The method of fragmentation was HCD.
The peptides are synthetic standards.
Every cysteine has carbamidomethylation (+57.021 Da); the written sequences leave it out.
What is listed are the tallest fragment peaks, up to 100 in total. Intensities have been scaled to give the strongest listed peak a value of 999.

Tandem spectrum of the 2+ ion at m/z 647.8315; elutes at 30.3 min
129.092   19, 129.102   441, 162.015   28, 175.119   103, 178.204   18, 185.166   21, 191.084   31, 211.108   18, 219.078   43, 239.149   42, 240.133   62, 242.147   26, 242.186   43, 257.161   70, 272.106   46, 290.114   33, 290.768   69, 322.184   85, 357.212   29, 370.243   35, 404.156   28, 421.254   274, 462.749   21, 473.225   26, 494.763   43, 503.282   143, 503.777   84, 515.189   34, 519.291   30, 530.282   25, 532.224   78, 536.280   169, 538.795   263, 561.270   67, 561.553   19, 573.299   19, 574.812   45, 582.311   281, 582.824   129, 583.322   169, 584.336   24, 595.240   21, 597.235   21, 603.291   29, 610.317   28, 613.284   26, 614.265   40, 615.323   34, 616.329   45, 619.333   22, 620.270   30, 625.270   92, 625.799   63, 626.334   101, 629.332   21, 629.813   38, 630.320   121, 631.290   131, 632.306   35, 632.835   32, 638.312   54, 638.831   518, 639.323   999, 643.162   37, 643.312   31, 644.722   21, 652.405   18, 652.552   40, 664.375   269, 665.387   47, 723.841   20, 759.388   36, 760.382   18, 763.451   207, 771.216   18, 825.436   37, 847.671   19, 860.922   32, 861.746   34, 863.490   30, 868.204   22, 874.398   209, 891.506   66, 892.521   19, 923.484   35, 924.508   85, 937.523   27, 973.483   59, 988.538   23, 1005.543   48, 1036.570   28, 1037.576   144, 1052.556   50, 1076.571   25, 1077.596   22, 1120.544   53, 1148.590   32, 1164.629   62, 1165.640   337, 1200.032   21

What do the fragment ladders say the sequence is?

Precursor m/z = 647.8315, charge = 2+, neutral mass = 1293.648 Da.

y series from the C-terminal end, starting value H2O + H+ (19.018):
y1 175.119: +156.101 = R
y2 322.184: +147.065 = F
y3 421.254: +99.070 = V
y4 536.280: +115.026 = D
y5 664.375: +128.095 = K
y6 763.451: +99.076 = V
y7 891.506: +128.055 = Q
y8 1005.543: +114.037 = N
y9 1076.571: +71.028 = A
Remaining mass between the last y ion and MH+: 218.08 = a gap that fits A + M(+15.99), or M + S (order open)

The b ladder begins at 1.007 (a proton) and is read from the N-terminus:
b2 219.078: +218.071 = a gap that fits A + M(+15.99), or M + S (order open)
b3 290.114: +71.036 = A
b4 404.156: +114.042 = N
b5 532.224: +128.068 = Q
b6 631.290: +99.066 = V
b7 759.388: +128.098 = K
b8 874.398: +115.010 = D
b9 973.483: +99.085 = V
b10 1120.544: +147.061 = F
Going from the last b ion to the whole peptide (MH+ minus water): 156.10 = R

Result: <gap 218.071>ANQVKDVFR, incomplete where a mass is shown.

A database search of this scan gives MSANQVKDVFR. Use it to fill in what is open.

218.071: MS, 218.073 by calculation
Whole peptide: calculated 1293.650 Da, measured 1293.648.

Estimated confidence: very strong, 99%
Ion assignments:
175.119  y1
322.184  y2
421.254  y3
536.280  y4
664.375  y5
763.451  y6
891.506  y7
1005.543  y8
503.282  y8++
1076.571  y9
538.795  y9++
582.311  y10++
219.078  b2
290.114  b3
404.156  b4
532.224  b5
631.290  b6
759.388  b7
874.398  b8
973.483  b9
1120.544  b10
988.538  y8-NH3
494.763  y8-NH3++
530.282  y9-NH3++
573.299  y10-H2O++
272.106  b3-H2O
515.189  b5-NH3
613.284  b6-H2O
614.265  b6-NH3
191.084  a2
603.291  a6
638.831  parent-H2O++
639.323  parent-NH3++